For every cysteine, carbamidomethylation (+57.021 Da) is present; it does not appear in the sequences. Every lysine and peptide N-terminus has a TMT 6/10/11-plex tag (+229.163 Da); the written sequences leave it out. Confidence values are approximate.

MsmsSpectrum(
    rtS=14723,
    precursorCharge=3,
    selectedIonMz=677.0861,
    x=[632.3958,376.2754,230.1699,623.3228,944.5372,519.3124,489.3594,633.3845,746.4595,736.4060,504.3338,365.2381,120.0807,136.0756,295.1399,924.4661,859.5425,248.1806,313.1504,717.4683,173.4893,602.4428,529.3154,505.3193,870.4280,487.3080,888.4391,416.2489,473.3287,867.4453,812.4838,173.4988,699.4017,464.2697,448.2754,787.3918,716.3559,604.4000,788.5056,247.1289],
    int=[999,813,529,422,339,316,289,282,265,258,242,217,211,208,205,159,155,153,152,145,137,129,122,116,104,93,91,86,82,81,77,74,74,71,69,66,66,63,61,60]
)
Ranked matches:
- FAAIPTNILLLEQK: 0.99
Modifications: only the fixed ones | Theoretical neutral mass: 2028.2389 Da | Precursor mass error: -1.2 ppm | Bond coverage: 8 of 13 | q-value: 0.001 | Neutral mass: 2028.236 Da | Cleavage: one end was not made by the enzyme | Residues the ladder does not order: F1-A2, P5-N7, L11-E12
Assignments:
* 120.0807 = imm F
* 230.1699 = tag ion
* 295.1399 = PTN-H2O internal
* 313.1504 = PTN internal
* 376.2754 = y1
* 448.2754 = b2
* 487.3080 = y2-NH3
* 504.3338 = y2
* 519.3124 = b3
* 604.4000 = a4
* 632.3958 = b4
* 746.4595 = y4
* 812.4838 = b6-H2O
* 859.5425 = y5
* 944.5372 = b7

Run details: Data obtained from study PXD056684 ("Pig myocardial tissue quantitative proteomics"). The sample was prepared from Sus scrofa domesticus. Digested with trypsin. Mass spectrometer Orbitrap Fusion, fragmentation HCD.